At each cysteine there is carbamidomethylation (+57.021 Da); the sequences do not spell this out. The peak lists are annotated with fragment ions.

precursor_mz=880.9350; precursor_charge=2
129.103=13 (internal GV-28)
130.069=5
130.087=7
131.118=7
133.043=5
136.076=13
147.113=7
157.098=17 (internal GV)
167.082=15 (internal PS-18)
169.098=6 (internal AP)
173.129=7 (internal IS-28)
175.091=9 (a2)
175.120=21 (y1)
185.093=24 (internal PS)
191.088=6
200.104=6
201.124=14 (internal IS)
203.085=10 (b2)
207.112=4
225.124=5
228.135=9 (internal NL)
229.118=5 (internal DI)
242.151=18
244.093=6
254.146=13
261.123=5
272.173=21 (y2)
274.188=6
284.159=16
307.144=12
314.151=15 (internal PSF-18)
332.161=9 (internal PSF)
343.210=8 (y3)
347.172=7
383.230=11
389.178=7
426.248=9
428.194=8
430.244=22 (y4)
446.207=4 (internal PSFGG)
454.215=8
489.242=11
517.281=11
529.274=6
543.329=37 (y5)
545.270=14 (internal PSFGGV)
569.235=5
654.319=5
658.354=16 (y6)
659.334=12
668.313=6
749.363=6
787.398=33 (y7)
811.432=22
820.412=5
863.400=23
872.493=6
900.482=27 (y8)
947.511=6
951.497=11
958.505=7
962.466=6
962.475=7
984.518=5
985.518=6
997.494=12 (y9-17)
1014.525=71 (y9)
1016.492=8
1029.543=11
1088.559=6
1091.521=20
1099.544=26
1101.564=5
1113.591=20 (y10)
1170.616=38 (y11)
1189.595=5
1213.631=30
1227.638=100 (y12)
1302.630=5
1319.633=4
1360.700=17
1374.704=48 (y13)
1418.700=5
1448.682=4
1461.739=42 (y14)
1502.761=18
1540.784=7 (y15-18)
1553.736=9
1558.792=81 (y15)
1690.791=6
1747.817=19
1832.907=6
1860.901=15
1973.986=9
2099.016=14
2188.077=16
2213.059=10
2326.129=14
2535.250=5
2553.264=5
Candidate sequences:
1. MAPSFGGVNLEDISAPR, high
PTMs: none
Monoisotopic mass: 1759.8563 Da
Matched intensity: 54%
Organism: Streptomyces rimosus
Precursor neutral mass: 1759.855 Da
Residues whose order the peaks leave open: M1-A2

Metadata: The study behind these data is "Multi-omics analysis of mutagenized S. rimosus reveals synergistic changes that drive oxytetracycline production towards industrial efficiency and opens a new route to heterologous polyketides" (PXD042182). This sample is of Streptomyces rimosus subsp. rimosus origin. Multi-omics comparison of wild-type Streptomyces rimosus with a classical-mutagenesis oxytetracycline hyperproducer, and a derivative in which the oxytetracycline cluster was deleted, grown in mannitol minimal medium. Label-free proteomes were taken during the oxytetracycline production phase (24 h) in biological triplicates. The runs here are MaxQuant peak-list partitions that each contain spectra from all samples. Recorded for this sample: material: cells. Proteins were cut into peptides with trypsin. Analysis was carried out on Q Exactive HF. Where isotope peaks gave a fragment's charge, it was converted to its singly charged m/z.